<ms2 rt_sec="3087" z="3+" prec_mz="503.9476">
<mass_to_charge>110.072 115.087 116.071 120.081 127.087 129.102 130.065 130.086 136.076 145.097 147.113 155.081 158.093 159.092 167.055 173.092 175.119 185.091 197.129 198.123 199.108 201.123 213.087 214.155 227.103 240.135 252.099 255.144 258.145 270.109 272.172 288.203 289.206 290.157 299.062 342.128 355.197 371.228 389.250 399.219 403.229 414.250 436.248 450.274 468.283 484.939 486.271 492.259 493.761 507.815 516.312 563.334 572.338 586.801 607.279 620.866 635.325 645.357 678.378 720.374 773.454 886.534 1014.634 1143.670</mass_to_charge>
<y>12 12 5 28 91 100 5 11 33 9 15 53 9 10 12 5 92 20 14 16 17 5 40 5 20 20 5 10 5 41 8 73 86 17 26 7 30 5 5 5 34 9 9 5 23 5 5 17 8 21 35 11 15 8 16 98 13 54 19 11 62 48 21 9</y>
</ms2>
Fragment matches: 175.119 (y1 +R), 403.229 (y3 +LD), 516.312 (y4 +I), 645.357 (y5 +E), 773.454 (y6 +K), 886.534 (y7 +I), 1014.634 (y8 +K), 507.815 (y8^2+), 1143.670 (y9 +E), 572.338 (y9^2+), 620.866 (y10^2+ +P), 414.250 (y10^3+), 678.378 (y11^2+ +D), 484.939 (y12^3+ +P), 155.081 (b2 +GP), 270.109 (b3 +D), 158.093 (y1-NH3), 563.334 (y9-H2O^2+), 252.099 (b3-H2O), 607.279 (b6-NH3), 127.087 (a2), 185.091 (int PD-CO), 199.108 (int PE-CO), 213.087 (int PD), 227.103 (int PE), 240.135 (int EK-H2O), 258.145 (int EK), 342.128 (int DPE), 355.197 (int PEK), 371.228 (int EKI), 468.283 (int PEKI)
Ranking:
  GPDPEKIKEILDR [very strong]
Modifications: none
Theoretical neutral mass: 1508.8199 Da
Intensity explained: 61%
Cleavages seen: 11 of 12
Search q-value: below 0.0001
Source protein: RRM domain-containing protein (DPMN_042834, A0A9D4HZ43)
Location: 116-128
Taxon: Dreissena polymorpha
Order not shown by the fragments: L11-D12

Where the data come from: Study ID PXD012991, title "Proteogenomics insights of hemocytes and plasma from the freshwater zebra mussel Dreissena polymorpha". In terms of species, the sample is from Dreissena polymorpha. Digested with trypsin. Acquisition instrument: Q Exactive.